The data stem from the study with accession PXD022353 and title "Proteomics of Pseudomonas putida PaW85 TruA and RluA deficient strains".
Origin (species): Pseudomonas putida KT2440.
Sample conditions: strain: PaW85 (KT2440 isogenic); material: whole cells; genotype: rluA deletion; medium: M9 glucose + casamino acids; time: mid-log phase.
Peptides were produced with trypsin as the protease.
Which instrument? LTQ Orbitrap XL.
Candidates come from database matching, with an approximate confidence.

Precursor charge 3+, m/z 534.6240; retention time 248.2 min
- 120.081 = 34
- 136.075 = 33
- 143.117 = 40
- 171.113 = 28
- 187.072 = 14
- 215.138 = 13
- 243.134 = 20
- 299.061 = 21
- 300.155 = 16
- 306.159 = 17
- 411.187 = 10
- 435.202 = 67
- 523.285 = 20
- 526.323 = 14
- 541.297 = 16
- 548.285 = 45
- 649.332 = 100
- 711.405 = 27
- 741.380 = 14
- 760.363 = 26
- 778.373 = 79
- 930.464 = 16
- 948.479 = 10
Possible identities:
1) QGLELLGLETLERM (confidence 0.99)
Mods: none
Chemical formula: C69H120N18O23S
Protein's organism: Pseudomonas putida
Observed mass: 1600.850 Da
Assignments: int. GL-CO at 143.117 | int. GL at 171.113 | int. TL at 215.138 | int. LE at 243.134 | int. GLE at 300.155 | y2 at 306.159 | b4-NH3 at 411.187 | y3 at 435.202 | b5-H2O at 523.285 | b5 at 541.297 | y4 at 548.285 | y5 at 649.332 | b7 at 711.405 | y6-H2O at 760.363 | y6 at 778.373 | y8-H2O at 930.464 | y8 at 948.479